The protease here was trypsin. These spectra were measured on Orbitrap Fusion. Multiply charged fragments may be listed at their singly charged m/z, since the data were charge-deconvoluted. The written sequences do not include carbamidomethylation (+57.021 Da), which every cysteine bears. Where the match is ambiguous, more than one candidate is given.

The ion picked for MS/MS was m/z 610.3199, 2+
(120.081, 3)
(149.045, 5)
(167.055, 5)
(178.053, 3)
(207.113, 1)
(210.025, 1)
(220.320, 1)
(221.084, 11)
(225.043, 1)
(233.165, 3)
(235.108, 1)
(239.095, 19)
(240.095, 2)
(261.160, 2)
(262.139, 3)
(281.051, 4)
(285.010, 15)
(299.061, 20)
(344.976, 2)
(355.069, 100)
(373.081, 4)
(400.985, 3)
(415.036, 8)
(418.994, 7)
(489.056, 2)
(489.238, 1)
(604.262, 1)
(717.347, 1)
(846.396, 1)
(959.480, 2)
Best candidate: FLLELDGAEGR
Certainty: highly likely
Monoisotopic mass: 1218.6245 Da
Precursor mass error: +0.7 ppm
Matched intensity: 6%
Cleavages seen: 5 of 10
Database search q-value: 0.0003
Precursor neutral mass: 1218.625 Da
Peak labels:
F immonium	120.08
a(2)	233.17
b(2)	261.16
y(9)	959.48
y(7)	717.35
y(5)	489.24
y(6)	604.26
y(8)	846.40